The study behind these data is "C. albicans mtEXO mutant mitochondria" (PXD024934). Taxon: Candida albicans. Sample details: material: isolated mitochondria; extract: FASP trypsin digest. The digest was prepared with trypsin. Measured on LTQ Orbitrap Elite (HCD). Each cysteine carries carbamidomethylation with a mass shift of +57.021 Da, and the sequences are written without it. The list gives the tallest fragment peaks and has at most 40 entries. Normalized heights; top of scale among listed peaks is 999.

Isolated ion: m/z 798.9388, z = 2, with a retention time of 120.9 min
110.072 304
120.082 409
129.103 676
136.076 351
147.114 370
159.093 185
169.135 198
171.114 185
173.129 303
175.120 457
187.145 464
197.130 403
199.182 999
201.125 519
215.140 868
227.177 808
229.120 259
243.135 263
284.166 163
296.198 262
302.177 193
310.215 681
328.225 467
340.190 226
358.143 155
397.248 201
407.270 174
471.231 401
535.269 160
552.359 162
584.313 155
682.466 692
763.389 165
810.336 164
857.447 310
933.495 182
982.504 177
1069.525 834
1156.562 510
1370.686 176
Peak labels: 147.11 is y1 +K; 407.27 is y3 +FI; 857.45 is y7; 1069.53 is y9 +PD; 535.27 is y9^2; 1156.56 is y10 +S; 1370.69 is y12 +TL; 227.18 is b2 +LL; 328.23 is b3 +T; 129.10 is y1-H2O; 310.22 is b3-H2O; 199.18 is a2; 173.13 is int(LS-CO); 187.15 is int(LT-CO); 197.13 is int(LT-H2O); 201.13 is int(LS); 215.14 is int(LT); 120.08 is imm. F; 136.08 is imm. Y
Call: LLTLSPDTGYEFIK (high, 90%)
Formula: C75H117N15O23
Cleavages seen: 7 of 13
Species: Candida albicans